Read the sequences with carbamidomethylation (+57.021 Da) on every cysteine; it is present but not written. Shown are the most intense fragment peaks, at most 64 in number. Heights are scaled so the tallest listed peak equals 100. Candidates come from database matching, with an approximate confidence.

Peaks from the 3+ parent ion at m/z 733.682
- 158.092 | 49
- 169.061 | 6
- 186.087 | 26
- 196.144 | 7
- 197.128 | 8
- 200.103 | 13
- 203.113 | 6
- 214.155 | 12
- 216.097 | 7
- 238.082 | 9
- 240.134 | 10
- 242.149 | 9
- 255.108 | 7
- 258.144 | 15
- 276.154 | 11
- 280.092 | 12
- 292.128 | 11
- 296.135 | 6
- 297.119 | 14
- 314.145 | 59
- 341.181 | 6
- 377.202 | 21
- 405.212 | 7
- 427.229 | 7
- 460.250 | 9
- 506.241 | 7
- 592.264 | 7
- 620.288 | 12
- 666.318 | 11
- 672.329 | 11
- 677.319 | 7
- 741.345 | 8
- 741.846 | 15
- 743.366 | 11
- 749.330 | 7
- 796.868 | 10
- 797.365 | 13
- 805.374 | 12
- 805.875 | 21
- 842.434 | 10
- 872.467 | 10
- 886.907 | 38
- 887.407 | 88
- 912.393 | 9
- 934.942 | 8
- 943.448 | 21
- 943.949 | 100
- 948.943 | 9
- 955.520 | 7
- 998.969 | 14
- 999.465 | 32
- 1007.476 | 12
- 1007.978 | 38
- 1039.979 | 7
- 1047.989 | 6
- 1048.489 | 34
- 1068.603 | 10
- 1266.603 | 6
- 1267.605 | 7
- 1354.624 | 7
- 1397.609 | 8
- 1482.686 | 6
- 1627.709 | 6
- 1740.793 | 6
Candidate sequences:
  NAQLYQQAVRDYENETEK, 99%
Mods: none
Explained intensity: 46%
Bond coverage: 13 of 17
Source protein: Periplakin (PPL, A0A671V0I1)
Measured neutral mass: 2198.024 Da
Peak assignments: 158.092 a2; 169.061 b2-NH3; 186.087 b2; 258.144 y2-H2O; 276.154 y2; 296.135 b3-H2O; 297.119 b3-NH3; 314.145 b3; 377.202 y3; 405.212 internal QLY; 427.229 b4; 506.241 y4; 592.264 y9++; 620.288 y5; 677.319 y11++; 741.345 y12++; 749.330 y6; 796.868 y13-NH3++; 797.365 y13-NH3++ isotope; 805.374 y13++; 805.875 y13++ isotope; 886.907 y14++; 912.393 y7; 934.942 y15-NH3++; 943.448 y15++; 998.969 y16-NH3++; 999.465 y16-NH3++ isotope; 1007.476 y16++

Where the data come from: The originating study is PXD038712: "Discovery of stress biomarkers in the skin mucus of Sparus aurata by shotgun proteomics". Sample from Sparus aurata. Gilthead seabream were exposed to mild and more intense levels of different stressors (overcrowding, repeated net-handling, hypoxia) in triplicate tanks, with four fish per tank sampled. Skin mucus proteomes were profiled by shotgun proteomics to find minimally invasive stress biomarkers and stress-related pathway changes. Recorded for this sample: material: skin mucus; treatment: hypoxia. The protease here was trypsin. The instrument was Q Exactive.